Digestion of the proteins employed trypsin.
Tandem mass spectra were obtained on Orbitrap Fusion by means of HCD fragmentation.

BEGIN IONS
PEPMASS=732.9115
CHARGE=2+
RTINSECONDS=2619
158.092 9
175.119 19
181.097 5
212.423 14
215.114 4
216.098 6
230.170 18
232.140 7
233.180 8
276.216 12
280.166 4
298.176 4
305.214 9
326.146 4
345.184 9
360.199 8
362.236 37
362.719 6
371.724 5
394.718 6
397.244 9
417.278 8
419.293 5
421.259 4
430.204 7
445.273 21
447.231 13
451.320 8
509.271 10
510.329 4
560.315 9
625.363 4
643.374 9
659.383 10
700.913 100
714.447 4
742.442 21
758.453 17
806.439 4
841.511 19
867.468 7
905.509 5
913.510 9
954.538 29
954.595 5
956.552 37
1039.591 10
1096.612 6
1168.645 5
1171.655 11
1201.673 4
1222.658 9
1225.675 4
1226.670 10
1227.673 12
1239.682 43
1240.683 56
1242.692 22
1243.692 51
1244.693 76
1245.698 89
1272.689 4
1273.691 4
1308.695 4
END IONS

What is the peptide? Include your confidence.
{"(+304.21)-GM(+15.99)PTVVISQGR": "99%"}

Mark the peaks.
- 175.119: y1
- 232.140: y2
- 360.199: y3
- 447.231: y4
- 560.315: y5
- 659.383: y6
- 758.453: y7
- 956.552: y9
- 362.236: b1
- 509.271: b2
- 806.439: b5
- 905.509: b6
- 158.092: y1-NH3
- 215.114: y2-NH3
- 430.204: y4-NH3
- 1039.591: y10-CH4SO
- 445.273: b2-CH4SO
- 643.374: b4-CH4SO
- 742.442: b5-CH4SO
- 841.511: b6-CH4SO
- 954.595: b7-CH4SO
- 1272.689: b10-H2O
- 700.913: p-CH4SO 2+
- 280.166: int(PTV-H2O)
- 298.176: int(PTV)
- 397.244: int(PTVV)
- 510.329: int(PTVVI)
- 305.214: cleaved tag
- 1273.691: b10-H2O isotope